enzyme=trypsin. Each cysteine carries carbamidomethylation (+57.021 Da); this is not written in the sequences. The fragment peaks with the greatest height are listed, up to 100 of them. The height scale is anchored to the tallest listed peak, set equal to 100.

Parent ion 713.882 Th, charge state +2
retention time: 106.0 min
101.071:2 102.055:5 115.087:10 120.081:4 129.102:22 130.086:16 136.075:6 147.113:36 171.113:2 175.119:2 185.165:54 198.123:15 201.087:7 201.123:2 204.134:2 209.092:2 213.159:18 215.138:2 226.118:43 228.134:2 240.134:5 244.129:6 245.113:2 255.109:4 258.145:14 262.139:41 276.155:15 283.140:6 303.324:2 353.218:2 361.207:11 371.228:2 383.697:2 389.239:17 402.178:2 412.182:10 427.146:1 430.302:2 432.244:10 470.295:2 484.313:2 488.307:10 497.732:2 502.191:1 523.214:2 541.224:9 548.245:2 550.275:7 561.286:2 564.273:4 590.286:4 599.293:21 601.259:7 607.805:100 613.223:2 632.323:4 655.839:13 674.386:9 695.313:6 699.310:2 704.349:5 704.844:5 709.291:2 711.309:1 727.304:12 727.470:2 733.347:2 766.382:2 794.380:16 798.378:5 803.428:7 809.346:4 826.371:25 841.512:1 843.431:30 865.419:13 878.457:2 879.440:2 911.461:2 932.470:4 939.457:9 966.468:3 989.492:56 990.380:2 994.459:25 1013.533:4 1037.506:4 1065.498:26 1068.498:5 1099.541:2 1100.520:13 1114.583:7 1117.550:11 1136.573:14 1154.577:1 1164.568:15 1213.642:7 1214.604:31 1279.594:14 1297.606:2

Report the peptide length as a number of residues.
It has 12 residues.

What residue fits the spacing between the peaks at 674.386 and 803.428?
They sit 129.042 apart, and that matches glutamate (E) (residue mass 129.043).

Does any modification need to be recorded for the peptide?
No.

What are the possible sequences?
IVPQGEEWVIEK, very high

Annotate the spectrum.
101.071 (imm(Q)), 102.055 (imm(E)), 129.102 (y1-18), 130.086 (y1-17), 147.113 (y1), 185.165 (a2), 198.123 (internal-PQ-28), 213.159 (b2), 226.118 (internal-PQ), 258.145 (y2-18), 276.155 (y2), 283.140 (internal-PQG), 371.228 (y3-18), 389.239 (y3), 412.182 (internal-PQGE), 470.295 (y4-18), 488.307 (y4), 502.191 (internal-GEEW), 541.224 (internal-PQGEE), 550.275 (y9-18^2), 599.293 (y10-17^2), 607.805 (y10^2), 674.386 (y5), 727.304 (internal-PQGEEW), 803.428 (y6), 911.461 (a8), 932.470 (y7), 939.457 (b8), 989.492 (y8), 1099.541 (y9-18), 1100.520 (y9-17), 1117.550 (y9), 1214.604 (y10)

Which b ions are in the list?
b2 and b8.

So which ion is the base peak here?
The peak at m/z 607.805 is the ion y10^2, which here means the last 10 residues (PQGEEWVIEK), charge 2+.

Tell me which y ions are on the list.
y1, y2, y3, y4, y5, y6, y7, y8, y9 and y10.

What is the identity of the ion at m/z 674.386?
It is y5 at m/z 674.386: the last 5 residues (WVIEK), charge 1+.